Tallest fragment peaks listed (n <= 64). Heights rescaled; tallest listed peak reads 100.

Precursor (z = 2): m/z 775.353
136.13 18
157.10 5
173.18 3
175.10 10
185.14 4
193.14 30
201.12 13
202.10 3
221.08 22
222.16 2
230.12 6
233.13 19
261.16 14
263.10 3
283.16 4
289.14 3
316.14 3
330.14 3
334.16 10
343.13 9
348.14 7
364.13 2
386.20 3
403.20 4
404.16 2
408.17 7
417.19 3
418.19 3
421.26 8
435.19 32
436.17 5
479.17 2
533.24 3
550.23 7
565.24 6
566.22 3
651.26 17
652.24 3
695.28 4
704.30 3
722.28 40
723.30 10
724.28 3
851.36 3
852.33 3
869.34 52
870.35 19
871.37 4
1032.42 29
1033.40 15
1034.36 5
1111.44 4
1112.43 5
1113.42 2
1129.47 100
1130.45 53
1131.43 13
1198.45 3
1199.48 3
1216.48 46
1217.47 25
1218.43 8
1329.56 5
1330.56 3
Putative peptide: GYISPYFATDMER (prob. 0.99)
Matched intensity: 80%; From protein: Chaperonin GroEL 2 (groEL2, Q10WQ4); Location: 197-209; Organism: Trichodesmium erythraeum; Precursor neutral mass: 1548.691 Da; Residues whose order the peaks leave open: G1-Y2, M11-E12
Fragment matches:
Y immonium: 136.13
y1-H2O: 157.10
y1: 175.10
a2: 193.14
b2: 221.08
b3-H2O: 316.14
b3: 334.16
b4-H2O: 403.20
y3-H2O: 417.19
b4: 421.26
y3: 435.19
y3 M+1: 436.17
y4-NH3: 533.24
y4: 550.23
y9^2: 565.24
y5: 651.26
y5 M+1: 652.24
y6-H2O: 704.30
y6: 722.28
y6 M+1: 723.30
y7-H2O: 851.36
y7-NH3: 852.33
y7: 869.34
y7 M+1: 870.35
y8: 1032.42
y8 M+1: 1033.40
y9-H2O: 1111.44
y9-NH3: 1112.43
y9-NH3 M+1: 1113.42
y9: 1129.47
y9 M+1: 1130.45
y10-H2O: 1198.45
y10-NH3: 1199.48
y10: 1216.48
y10 M+1: 1217.47
y11: 1329.56
y11 M+1: 1330.56

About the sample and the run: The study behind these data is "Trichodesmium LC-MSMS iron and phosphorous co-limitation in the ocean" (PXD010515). The sample comes from Trichodesmium erythraeum IMS101. Conditions of this sample: strain: IMS101. Protein digestion was performed with trypsin. The measurements were made on Orbitrap Fusion. Low-resolution MS/MS; allow 0.5 m/z on fragment masses.